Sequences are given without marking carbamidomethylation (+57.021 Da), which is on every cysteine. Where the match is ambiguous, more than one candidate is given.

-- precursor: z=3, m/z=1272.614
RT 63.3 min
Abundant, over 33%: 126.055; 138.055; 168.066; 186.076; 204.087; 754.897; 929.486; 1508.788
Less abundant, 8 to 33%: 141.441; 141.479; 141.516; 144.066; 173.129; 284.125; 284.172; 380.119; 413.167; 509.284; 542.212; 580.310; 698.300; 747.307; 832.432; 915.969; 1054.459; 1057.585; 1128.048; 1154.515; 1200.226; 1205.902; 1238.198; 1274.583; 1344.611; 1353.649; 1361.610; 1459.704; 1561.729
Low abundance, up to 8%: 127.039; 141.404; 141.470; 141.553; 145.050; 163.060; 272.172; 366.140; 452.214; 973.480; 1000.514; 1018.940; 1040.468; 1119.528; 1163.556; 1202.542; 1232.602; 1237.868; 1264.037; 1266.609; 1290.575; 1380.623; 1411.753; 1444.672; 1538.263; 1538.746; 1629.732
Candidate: SIPGEEEGVGGVGANHAPPDDNHAPPAADKPPPEPQHK [90%]
PTMs: none
Intensity explained: 37%
Observed mass: 3814.820 Da
Order not fixed by the main ion series: S1-I2, P3-V9, G10-H16, P18-D20, N22-A24, P25-D29, P32-E34, P35-Q36, H37-K38
Fragment matches: [(173.129, "a2"), (284.125, "int PGE"), (284.172, "y2"), (413.167, "int PGEE"), (452.214, "int PEPQ"), (509.284, "y4"), (542.212, "int PGEEE"), (580.310, "int PPAADK"), (754.897, "y14^2+"), (832.432, "y7"), (915.969, "y17^2+"), (929.486, "y8"), (973.480, "y18^2+"), (1057.585, "y9"), (1119.528, "y21-17^2+"), (1128.048, "y21^2+"), (1154.515, "b24^2+"), (1163.556, "y22^2+"), (1205.902, "y36^3+"), (1266.609, "parent-18^3+"), (1459.704, "y29^2+"), (1508.788, "y14"), (1561.729, "b17")]

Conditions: Source species: Bombyx mori. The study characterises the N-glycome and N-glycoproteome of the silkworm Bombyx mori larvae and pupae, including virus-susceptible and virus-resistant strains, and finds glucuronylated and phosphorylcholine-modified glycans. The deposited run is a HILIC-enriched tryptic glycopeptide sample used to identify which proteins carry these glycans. Silkworm proteins, HILIC-enriched and trypsin-digested in solution (or gel bands in-gel digested), run on an Ultimate 3000 nano-HPLC with PepMap precolumn and a Q Exactive HF by LC-MS/MS. Recorded for this sample: extract: HILIC glycopeptide enrichment, trypsin in-solution digest. Digestion was done with trypsin. Instrument: Q Exactive HF (fragmentation by HCD).